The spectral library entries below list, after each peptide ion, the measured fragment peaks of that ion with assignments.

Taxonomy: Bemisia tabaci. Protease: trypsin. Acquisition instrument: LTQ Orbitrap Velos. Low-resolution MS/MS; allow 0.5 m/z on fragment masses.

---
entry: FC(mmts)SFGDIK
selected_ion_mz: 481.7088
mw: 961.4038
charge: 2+
MZ: [176.05, 217.16, 221.08, 249.25, 260.35, 269.24, 277.27, 297.29, 304.30, 325.02, 382.43, 384.38, 432.70, 433.43, 449.00, 457.98, 460.92, 463.20, 464.25, 466.80, 467.53, 469.66, 471.98, 472.91, 475.12, 561.53, 574.35, 579.29, 583.04, 583.83, 613.88, 639.30, 640.08, 648.34, 666.34, 667.33, 685.18, 703.23, 815.36, 816.32]
ab: [35, 22, 107, 39, 110, 296, 28, 184, 25, 77, 25, 36, 108, 24, 44, 39, 69, 21, 31, 214, 51, 74, 43, 545, 67, 26, 33, 86, 232, 36, 21, 25, 23, 59, 999, 156, 47, 118, 88, 29]
ann: [null, null, null, null, "y2", "a2", null, "b2", null, null, null, null, null, null, null, null, null, null, null, null, null, null, null, "precursor-H2O++", null, null, null, "y5", null, null, null, null, null, "y6-H2O", "y6", "y6 M+1", "b6-H2O", "b6", "y7", null]
Probability correct: 99%

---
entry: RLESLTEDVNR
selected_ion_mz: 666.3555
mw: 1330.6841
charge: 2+
MZ: [313.45, 331.49, 371.50, 372.52, 379.47, 388.47, 389.46, 399.54, 478.34, 492.25, 503.28, 520.26, 579.76, 604.21, 618.09, 622.25, 636.02, 638.20, 639.42, 643.60, 644.52, 645.66, 647.35, 648.39, 649.39, 652.05, 654.15, 657.10, 657.80, 658.41, 829.35, 876.68, 877.44, 927.32, 933.41, 934.49, 944.36, 945.37, 1157.42, 1175.44]
ab: [89, 178, 91, 101, 104, 573, 91, 84, 77, 109, 171, 90, 269, 78, 94, 127, 85, 90, 86, 83, 154, 90, 103, 472, 204, 78, 92, 609, 756, 299, 183, 109, 99, 121, 223, 75, 999, 328, 119, 105]
ann: [null, null, null, null, null, "y3", "y3 M+1", null, null, null, "y4", null, null, null, null, null, null, null, null, null, null, null, null, null, null, null, null, "precursor-H2O++", null, null, "b7", null, null, "b8-NH3", "y8", "y8 M+1", "b8", "b8 M+1", "b10", "y10"]
Probability correct: 90%

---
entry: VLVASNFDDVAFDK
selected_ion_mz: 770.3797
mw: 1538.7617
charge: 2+
MZ: [312.51, 380.41, 480.29, 486.33, 493.18, 554.21, 579.35, 606.19, 624.17, 655.27, 655.89, 664.38, 686.34, 694.30, 714.41, 721.05, 726.39, 731.42, 750.42, 752.18, 753.15, 758.40, 760.69, 761.29, 762.03, 809.45, 810.48, 862.51, 956.28, 957.40, 1060.36, 1070.37, 1071.34, 1131.43, 1157.36, 1158.46, 1228.39, 1229.36, 1327.44, 1328.54]
ab: [145, 218, 435, 135, 258, 607, 201, 163, 193, 174, 275, 999, 181, 139, 135, 235, 156, 133, 205, 244, 215, 154, 201, 284, 170, 502, 150, 140, 455, 185, 178, 377, 163, 204, 807, 315, 797, 334, 348, 223]
ann: [null, null, "y4", null, null, null, "y10++ or y5", null, null, "y12-H2O++", null, "y12++", null, "y6", null, "y13++", null, "b7", null, null, null, null, null, "precursor-H2O++", null, "y7", "y7 M+1", null, "y8", "y8 M+1", "b10", "y9", "y9 M+1", "b11", "y10", "y10 M+1", "y11", "y11 M+1", "y12", "y12 M+1"]
Probability correct: 90%

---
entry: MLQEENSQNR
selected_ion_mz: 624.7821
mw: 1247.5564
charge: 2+
MZ: [217.10, 289.35, 373.54, 417.40, 474.95, 484.53, 485.53, 486.29, 493.98, 494.74, 502.62, 503.24, 504.24, 551.84, 559.36, 560.48, 575.48, 583.61, 584.45, 585.36, 593.89, 600.32, 601.32, 602.47, 603.47, 606.60, 607.43, 608.22, 615.55, 616.31, 618.26, 745.31, 747.31, 748.24, 859.25, 876.32, 877.29, 987.30, 1004.28, 1005.28]
ab: [38, 42, 67, 49, 65, 30, 101, 32, 340, 32, 258, 82, 95, 54, 85, 34, 67, 72, 56, 30, 76, 43, 43, 124, 54, 123, 217, 32, 999, 542, 147, 35, 140, 35, 31, 278, 100, 32, 111, 62]
ann: ["a2", null, null, null, null, null, null, null, "y8-H2O++", null, "y8++", null, "y4", null, "y9++", null, null, null, null, null, null, "y5-H2O", null, null, null, null, null, null, "precursor-H2O++", null, "y5", "b6", "y6", "y6 M+1", "y7-NH3", "y7", "y7 M+1", "y8-NH3", "y8", "y8 M+1"]
Probability correct: 90%